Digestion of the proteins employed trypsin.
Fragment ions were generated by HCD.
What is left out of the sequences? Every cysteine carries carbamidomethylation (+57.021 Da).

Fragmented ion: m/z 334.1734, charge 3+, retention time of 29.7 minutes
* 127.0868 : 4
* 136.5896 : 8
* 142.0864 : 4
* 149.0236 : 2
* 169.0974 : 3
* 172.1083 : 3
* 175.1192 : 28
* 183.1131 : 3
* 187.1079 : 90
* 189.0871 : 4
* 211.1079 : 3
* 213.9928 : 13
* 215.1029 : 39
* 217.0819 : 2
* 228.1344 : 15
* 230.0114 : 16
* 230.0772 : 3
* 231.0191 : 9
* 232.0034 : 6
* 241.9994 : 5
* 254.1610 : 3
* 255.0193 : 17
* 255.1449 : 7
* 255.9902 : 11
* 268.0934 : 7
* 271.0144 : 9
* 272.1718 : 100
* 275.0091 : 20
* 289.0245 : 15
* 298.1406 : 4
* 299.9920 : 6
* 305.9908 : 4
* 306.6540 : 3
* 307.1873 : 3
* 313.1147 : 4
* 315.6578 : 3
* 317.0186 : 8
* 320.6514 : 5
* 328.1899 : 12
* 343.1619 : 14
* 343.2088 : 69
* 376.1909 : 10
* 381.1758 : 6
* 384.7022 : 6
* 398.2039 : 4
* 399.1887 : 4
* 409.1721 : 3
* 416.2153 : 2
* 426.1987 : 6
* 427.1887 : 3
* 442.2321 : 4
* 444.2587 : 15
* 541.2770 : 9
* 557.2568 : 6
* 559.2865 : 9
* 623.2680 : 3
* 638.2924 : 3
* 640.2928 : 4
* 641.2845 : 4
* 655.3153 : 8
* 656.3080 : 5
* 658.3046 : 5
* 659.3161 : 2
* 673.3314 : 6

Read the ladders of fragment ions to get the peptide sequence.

The precursor at m/z 334.1734 with charge 3+ has a neutral mass of 999.498 Da.

The y ladder begins at 19.018 (water plus a proton) and is read from the C-terminus:
y1 175.1192: +156.1014 = R
y2 272.1718: +97.0526 = P
y3 343.2088: +71.0370 = A
y4 444.2587: +101.0499 = T
y5 559.2865: +115.0278 = D
y6 673.3314: +114.0449 = N
Subtract the last y ion from the whole peptide (MH+): 327.17 = an unresolved gap

Reading the b ions from the N-terminus, with a proton (1.007) as the start:
b2 215.1029: +214.0956 = a gap (could be D + V, in either order)
b3 328.1899: +113.0870 = L/I
b4 442.2321: +114.0422 = N
b5 557.2568: +115.0247 = D
b6 658.3046: +101.0478 = T
Last b ion to MH+ minus water: 324.19 = an unresolved gap

From these steps alone: <214.0956>LNDTAPR. Read L as L or I.

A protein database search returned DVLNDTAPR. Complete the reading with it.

214.0956: DV, 214.095 by calculation
Total: 999.499 Da calculated, 999.498 Da from the precursor.

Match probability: 0.99
Peak labels: 136.5896 y2(2+); 169.0974 internal-AP; 172.1083 y3(2+); 175.1192 y1; 187.1079 a2; 189.0871 internal-DT-CO; 215.1029 b2; 217.0819 internal-DT; 228.1344 internal-LN; 230.0772 internal-ND; 254.1610 y2-H2O; 255.1449 y2-NH3; 272.1718 y2; 328.1899 b3; 343.1619 internal-LND; 343.2088 y3; 384.7022 y7-H2O(2+); 442.2321 b4; 444.2587 y4; 541.2770 y5-H2O; 557.2568 b5; 559.2865 y5; 640.2928 b6-H2O; 641.2845 b6-NH3; 655.3153 y6-H2O; 658.3046 b6; 673.3314 y6